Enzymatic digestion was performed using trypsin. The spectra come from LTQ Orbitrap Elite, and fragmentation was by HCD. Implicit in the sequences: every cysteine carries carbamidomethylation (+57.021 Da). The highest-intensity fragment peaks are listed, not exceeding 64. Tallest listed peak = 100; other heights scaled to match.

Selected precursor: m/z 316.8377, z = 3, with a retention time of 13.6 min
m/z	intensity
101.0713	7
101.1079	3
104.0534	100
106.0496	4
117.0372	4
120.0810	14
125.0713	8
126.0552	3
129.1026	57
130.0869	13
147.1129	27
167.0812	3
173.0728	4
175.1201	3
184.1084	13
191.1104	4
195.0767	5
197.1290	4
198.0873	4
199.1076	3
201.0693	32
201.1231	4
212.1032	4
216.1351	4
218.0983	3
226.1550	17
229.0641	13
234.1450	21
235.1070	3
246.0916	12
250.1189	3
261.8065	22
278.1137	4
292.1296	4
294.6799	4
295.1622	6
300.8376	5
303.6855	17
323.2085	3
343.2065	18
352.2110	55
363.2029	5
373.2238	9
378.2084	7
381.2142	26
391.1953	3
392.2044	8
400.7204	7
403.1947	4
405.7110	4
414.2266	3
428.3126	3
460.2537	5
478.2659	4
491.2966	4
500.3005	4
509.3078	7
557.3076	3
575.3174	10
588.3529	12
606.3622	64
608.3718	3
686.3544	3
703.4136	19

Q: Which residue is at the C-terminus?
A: K, that is, lysine.

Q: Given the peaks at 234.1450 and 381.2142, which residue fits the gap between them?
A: Peak-to-peak difference 147.0692; matches phenylalanine (F), residue mass 147.0684.

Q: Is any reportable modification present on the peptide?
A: No, none to report.

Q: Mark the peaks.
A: 147.1129 y1, 234.1450 y2, 381.2142 y3, 191.1104 y3^2+, 509.3078 y4, 606.3622 y5, 303.6855 y5^2+, 703.4136 y6, 352.2110 y6^2+, 246.0916 b2, 129.1026 y1-18, 130.0869 y1-17, 216.1351 y2-18, 363.2029 y3-18, 491.2966 y4-18, 588.3529 y5-18, 294.6799 y5-18^2+, 343.2065 y6-18^2+, 400.7204 y7-17^2+, 229.0641 b2-17, 218.0983 a2, 184.1084 internal NP-28, 212.1032 internal NP, 226.1550 internal PK, 235.1070 internal FS, 323.2085 internal PPK, 373.2238 internal PKF, 460.2537 internal PKFS, 557.3076 internal PPKFS, 101.1079 immonium K, 104.0534 immonium M, 120.0810 immonium F

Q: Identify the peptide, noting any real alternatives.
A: MNPPKFSK
P(correct): 0.99

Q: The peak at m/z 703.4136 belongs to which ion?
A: Peak at m/z 703.4136, assigned y6: the last 6 residues (PPKFSK), charge 1+.